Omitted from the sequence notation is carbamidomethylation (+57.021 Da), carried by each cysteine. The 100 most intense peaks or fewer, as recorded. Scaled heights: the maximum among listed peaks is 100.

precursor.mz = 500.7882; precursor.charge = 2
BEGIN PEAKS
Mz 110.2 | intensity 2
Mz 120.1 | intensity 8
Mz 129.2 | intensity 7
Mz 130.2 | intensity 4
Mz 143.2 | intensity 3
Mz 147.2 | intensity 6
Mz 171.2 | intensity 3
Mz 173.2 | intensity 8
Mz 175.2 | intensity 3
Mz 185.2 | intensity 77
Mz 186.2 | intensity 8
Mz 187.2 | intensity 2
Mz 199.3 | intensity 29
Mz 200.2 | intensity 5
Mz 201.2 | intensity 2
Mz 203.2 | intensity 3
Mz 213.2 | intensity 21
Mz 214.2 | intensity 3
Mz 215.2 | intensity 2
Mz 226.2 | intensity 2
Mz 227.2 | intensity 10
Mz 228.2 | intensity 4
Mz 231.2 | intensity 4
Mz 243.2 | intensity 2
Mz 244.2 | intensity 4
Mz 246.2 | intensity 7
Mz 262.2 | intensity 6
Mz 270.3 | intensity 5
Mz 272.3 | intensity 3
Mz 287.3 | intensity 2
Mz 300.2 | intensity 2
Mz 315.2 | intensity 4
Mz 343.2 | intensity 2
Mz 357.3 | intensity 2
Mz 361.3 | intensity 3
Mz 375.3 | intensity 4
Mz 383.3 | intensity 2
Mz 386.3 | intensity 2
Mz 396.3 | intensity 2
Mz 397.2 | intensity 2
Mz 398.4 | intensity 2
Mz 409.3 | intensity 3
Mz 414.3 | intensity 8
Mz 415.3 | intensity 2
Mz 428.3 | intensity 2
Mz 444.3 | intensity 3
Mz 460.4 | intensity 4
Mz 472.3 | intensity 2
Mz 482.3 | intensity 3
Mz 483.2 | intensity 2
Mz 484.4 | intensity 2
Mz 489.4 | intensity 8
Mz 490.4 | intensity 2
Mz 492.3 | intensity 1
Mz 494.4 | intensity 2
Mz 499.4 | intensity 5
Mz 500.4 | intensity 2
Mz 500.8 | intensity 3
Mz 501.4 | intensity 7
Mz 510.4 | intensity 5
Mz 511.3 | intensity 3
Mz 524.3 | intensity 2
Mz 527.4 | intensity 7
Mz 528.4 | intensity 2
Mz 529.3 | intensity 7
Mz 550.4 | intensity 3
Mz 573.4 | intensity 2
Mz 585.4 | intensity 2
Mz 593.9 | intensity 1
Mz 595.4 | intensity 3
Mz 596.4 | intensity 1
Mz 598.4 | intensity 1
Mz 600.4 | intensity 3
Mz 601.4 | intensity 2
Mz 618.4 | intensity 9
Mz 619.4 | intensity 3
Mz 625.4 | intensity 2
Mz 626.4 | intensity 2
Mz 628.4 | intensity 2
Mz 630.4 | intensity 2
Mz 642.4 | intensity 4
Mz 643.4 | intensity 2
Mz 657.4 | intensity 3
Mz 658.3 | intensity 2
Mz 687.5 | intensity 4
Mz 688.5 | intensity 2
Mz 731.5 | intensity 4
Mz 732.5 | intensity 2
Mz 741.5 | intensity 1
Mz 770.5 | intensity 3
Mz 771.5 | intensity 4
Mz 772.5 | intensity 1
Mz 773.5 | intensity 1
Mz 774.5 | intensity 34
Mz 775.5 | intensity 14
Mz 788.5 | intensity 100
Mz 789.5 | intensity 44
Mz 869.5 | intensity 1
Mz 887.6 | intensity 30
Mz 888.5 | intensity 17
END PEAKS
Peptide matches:
- IVGLENIDK, probability 99%
Modifications: none | Monoisotopic mass: 999.5601 Da | Share of listed intensity explained: 55% | Protein match: UvrABC system protein A (uvrA, A9A4M2) | Position in protein: 673-681 | Precursor neutral mass: 999.562 Da
Ion assignments:
ion	m/z
y1+	147.2
y2+	262.2
y3+	375.3
y4+	489.4
y5+	618.4
y6+	731.5
y7+	788.5
y8+	887.6
b2+	213.2
b3+	270.3
b6+	626.4
y1-H2O+	129.2
y2-H2O+	244.2
y4-NH3+	472.3
y5-H2O+	600.4
y7-H2O+	770.5
y7-NH3+	771.5
b5-H2O+	494.4
a2+	185.2
y4+ 13C	490.4
y5+ 13C	619.4
y6+ 13C	732.5
y7-NH3+ 13C	772.5
y7+ 13C	789.5
y8+ 13C	888.5

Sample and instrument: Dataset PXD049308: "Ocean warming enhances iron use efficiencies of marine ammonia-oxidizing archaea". Source organism: Nitrosopumilus maritimus SCM1. Sample details: strain: SCM1; material: whole cells; medium: trace metal clean medium with 1 mM ammonia. The proteins had been digested by trypsin. Which instrument? Orbitrap Fusion. Fragments were measured at unit resolution, so match them within 0.5 m/z.